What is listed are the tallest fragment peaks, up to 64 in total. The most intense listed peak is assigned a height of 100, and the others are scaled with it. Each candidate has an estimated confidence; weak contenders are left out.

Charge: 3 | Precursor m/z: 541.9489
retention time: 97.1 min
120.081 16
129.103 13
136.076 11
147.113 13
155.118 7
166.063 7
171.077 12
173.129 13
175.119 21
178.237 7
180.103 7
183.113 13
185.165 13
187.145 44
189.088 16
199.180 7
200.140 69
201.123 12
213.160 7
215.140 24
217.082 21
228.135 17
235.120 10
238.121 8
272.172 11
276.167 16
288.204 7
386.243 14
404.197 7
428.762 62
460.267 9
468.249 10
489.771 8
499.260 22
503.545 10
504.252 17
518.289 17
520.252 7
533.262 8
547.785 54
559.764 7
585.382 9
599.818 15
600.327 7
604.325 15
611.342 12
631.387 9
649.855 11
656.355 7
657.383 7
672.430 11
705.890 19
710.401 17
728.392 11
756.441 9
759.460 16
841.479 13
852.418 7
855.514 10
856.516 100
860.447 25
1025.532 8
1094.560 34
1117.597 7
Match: TDSLLPHNDLIETR
Confidence: 0.99
Calculated mass: 1622.8264 Da
Precursor error: -0.9 ppm
Explained intensity: 24%
Bond coverage: 8 of 13
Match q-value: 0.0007
Organism: Caenorhabditis elegans
Peaks accounted for: y1 175.119; a2 189.088; b2 217.082; y2 276.167; y8²⁺ 499.260; y4 518.289; y9²⁺ 547.785; y10²⁺ 604.325; y6-H2O 728.392; y7 860.447; y9 1094.560

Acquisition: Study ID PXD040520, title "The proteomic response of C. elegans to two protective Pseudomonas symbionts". Sample source (organism): Caenorhabditis elegans. Conditions of this sample: material: whole body; genotype: wild type; treatment: Escherichia coli OP50 (control); time: 12 h post L4 (young adult); medium: peptone-free medium plates. Digested with trypsin. Instrument: Orbitrap Fusion Lumos, HCD.